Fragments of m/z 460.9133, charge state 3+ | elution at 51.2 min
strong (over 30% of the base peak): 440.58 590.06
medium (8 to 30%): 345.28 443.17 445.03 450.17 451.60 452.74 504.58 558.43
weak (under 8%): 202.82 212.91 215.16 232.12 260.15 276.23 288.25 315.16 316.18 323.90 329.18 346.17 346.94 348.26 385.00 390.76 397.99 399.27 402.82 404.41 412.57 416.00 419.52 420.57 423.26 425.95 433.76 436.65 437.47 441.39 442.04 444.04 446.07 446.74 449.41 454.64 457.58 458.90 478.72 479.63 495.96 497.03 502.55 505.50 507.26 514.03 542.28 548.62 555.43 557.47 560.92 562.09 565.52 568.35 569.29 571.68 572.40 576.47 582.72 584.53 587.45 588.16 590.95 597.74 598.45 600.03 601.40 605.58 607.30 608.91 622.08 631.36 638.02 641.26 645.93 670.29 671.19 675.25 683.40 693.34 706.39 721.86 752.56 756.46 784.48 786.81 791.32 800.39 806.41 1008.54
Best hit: VDPQQPSAKGPTR [weak]
Observed mass: 1379.718 Da
Assignments: b4 at 440.58; y5 at 558.43; b10^2 at 504.58; b5 at 568.35; b10 at 1008.54; b4+i at 441.39; b5+i at 569.29; y2 at 276.23

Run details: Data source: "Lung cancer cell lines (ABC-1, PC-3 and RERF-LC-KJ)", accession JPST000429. The sample is from Homo sapiens. Sample conditions: strain: RERF-LC-KJ; material: cells; health: lung adenocarcinoma. Proteolysis was carried out with trypsin. Spectra were recorded on LTQ Orbitrap using CID fragmentation. Fragments were measured at unit resolution, so match them within 0.5 m/z.